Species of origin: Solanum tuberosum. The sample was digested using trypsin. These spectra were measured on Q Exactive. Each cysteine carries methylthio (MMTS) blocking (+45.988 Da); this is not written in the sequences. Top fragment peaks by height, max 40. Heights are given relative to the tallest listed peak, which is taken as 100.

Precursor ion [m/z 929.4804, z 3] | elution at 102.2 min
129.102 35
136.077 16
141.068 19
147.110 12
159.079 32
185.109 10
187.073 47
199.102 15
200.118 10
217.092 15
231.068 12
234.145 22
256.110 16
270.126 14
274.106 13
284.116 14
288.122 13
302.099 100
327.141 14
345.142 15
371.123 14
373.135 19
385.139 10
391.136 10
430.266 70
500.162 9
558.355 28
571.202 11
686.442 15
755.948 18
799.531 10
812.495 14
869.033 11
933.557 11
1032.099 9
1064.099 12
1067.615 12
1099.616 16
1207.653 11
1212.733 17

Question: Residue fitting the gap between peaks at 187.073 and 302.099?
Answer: The gap amounts to 115.026; the matching residue is aspartate (D) at residue mass 115.027.

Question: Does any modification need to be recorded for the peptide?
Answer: Yes. Modification entry: oxidation on M9.

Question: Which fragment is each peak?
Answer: 147.110 = y1 | 234.145 = y2 | 430.266 = y4 | 558.355 = y5 | 799.531 = y7 | 1212.733 = y11 | 755.948 = y14^2 | 812.495 = y15^2 | 869.033 = y16^2 | 933.557 = y17^2 | 1064.099 = y19^2 | 1099.616 = y20^2 | 1207.653 = y22^2 | 187.073 = b2 | 302.099 = b3 | 373.135 = b4 | 129.102 = y1-H2O | 1032.099 = y19-CH4SO^2 | 1067.615 = y20-CH4SO^2 | 571.202 = b6-H2O | 159.079 = a2 | 274.106 = a3 | 345.142 = a4

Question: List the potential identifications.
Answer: ADDASEANM(ox)ELLAQVGENLLKKPVSK [secure]

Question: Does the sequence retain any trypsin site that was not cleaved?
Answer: 1, located after K21.

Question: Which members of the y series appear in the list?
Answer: y1, y2, y4, y5, y7, y11, y14, y15, y16, y17, y19, y20 and y22.

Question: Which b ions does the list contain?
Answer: b2, b3 and b4.